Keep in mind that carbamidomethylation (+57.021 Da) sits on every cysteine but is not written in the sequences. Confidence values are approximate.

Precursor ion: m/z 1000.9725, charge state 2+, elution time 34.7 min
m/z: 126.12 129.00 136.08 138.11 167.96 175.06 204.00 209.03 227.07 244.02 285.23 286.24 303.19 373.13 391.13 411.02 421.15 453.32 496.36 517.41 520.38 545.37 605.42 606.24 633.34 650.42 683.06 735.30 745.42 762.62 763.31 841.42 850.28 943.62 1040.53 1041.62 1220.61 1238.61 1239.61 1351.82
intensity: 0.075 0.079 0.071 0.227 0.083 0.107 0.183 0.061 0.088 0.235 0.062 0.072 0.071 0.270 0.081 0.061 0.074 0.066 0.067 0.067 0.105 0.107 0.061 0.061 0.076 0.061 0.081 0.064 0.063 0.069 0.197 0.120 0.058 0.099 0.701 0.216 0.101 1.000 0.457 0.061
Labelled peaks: 175.06 y1, 303.19 y2, 545.37 y4, 1040.53 y9, 1238.61 y11, 1351.82 y12, 244.02 b2, 373.13 b3, 650.42 b5, 763.31 b6, 285.23 y2-H2O, 286.24 y2-NH3, 1220.61 y11-H2O, 227.07 b2-NH3, 633.34 b5-NH3, 735.30 a6, 943.62 y16²⁺ or y8, 136.08 imm. Y, 1041.62 y9 iso1, 1239.61 y11 iso1
Call: DQEYNLPTPPTAENQQR
ID confidence: 99%
PTMs: none | Elemental formula: C84H129N25O32 | Calculated monoisotopic mass: 1999.9235 Da | Precursor error: +3.4 ppm | Share of listed intensity explained: 70% | Backbone bonds with an ion: 8 of 16 | Protein's organism: Sus scrofa

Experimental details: Material from Sus scrofa domesticus was analysed. Extracellular vesicles isolated from seminal plasma by differential ultracentrifugation and 0.22 µm filtration; lysed in 8 M urea, reduced, alkylated, trypsin-digested by FASP; C18 nano-LC with 12-step separation on Orbitrap Fusion, data-dependent MS/MS. Sample details: strain: Yorkshire; material: seminal plasma extracellular vesicles; extract: ultracentrifugation-isolated vesicles, urea lysis, FASP trypsin digest. Digest: trypsin. Fragment spectra were generated by HCD and measured on Orbitrap Fusion. Fragment m/z values are accurate only to about 0.5.